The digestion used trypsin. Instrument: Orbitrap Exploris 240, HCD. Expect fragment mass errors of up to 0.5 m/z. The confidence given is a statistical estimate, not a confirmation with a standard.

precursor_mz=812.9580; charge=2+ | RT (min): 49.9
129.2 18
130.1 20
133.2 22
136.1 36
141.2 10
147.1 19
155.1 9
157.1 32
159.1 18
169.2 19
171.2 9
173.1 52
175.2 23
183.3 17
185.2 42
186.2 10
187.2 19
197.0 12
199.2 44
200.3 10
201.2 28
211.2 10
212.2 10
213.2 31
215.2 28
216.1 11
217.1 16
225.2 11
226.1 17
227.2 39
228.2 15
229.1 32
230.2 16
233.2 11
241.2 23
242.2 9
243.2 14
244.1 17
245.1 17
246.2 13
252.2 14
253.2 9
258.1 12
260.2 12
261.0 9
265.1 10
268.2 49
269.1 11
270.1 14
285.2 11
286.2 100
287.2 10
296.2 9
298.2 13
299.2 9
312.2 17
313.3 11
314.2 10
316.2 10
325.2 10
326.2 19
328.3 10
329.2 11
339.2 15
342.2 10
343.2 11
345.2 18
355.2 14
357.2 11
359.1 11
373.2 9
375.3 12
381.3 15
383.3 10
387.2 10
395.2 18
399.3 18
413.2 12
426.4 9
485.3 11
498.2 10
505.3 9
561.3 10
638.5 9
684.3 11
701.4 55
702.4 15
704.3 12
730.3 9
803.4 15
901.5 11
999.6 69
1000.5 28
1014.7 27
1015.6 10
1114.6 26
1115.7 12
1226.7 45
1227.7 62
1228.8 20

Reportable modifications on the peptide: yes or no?
None.

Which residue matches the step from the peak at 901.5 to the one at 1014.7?
Peak-to-peak difference 113.2; matches leucine or isoleucine (L/I), residue mass 113.1.

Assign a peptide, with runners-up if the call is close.
AITLPDLSIPMQLGR (confidence 99%)

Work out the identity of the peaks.
- 175.2: y1
- 345.2: y3
- 701.4: y6
- 901.5: y8
- 1014.7: y9
- 1226.7: y11
- 185.2: b2
- 286.2: b3
- 399.3: b4
- 215.2: y2-NH3
- 268.2: b3-H2O
- 381.3: b4-H2O
- 157.1: a2 or y1-H2O
- 702.4: y6 13C
- 1015.6: y9 13C